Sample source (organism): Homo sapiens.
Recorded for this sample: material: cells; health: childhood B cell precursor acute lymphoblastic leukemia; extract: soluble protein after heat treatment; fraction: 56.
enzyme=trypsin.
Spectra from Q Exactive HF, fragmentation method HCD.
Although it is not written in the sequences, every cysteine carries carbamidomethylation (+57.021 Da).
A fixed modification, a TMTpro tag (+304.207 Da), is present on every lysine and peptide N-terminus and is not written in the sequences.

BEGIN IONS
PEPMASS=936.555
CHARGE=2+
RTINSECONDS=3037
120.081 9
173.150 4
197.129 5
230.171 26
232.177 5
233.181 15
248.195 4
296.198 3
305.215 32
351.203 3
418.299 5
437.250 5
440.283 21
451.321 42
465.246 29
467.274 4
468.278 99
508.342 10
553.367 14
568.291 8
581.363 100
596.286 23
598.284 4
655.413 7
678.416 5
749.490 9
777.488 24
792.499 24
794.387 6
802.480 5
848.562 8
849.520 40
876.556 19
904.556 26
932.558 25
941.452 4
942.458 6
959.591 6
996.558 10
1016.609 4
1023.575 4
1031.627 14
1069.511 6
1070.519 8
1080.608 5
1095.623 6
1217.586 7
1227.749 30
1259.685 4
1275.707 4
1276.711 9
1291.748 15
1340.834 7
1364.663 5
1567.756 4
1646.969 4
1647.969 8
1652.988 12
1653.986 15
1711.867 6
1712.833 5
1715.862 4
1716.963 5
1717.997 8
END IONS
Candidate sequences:
  YLPVVM[Oxidation]GPLMK | secure, 99%
Mods: oxidation on M6
Elemental formula: C75[13C]14H148N14[15N]4O20S2
Calculated mass: 1871.0910 Da
Intensity explained: 66%
Cleavages seen: 8 of 10
Source protein: Importin-5 (IPO5, O00410)
Position in protein: 622-632
Stretches of unproven order: P8-M10
Annotation:
| m/z | ion |
|---|---|
| 451.321 | y1 |
| 792.499 | y4 |
| 849.520 | y5 |
| 996.558 | y6 |
| 1095.623 | y7 |
| 1291.748 | y9 |
| 468.278 | b1 |
| 581.363 | b2 |
| 678.416 | b3 |
| 777.488 | b4 |
| 876.556 | b5 |
| 1080.608 | b7 |
| 932.558 | y6-CH4SO |
| 1031.627 | y7-CH4SO |
| 1227.749 | y9-CH4SO |
| 1340.834 | y10-CH4SO |
| 959.591 | b6-CH4SO |
| 1016.609 | b7-CH4SO |
| 440.283 | a1 |
| 553.367 | a2 |
| 749.490 | a4 |
| 848.562 | a5 |
| 904.556 | p-CH4SO²⁺ |
| 197.129 | int PV |
| 296.198 | int PVV |
| 305.215 | cleaved tag |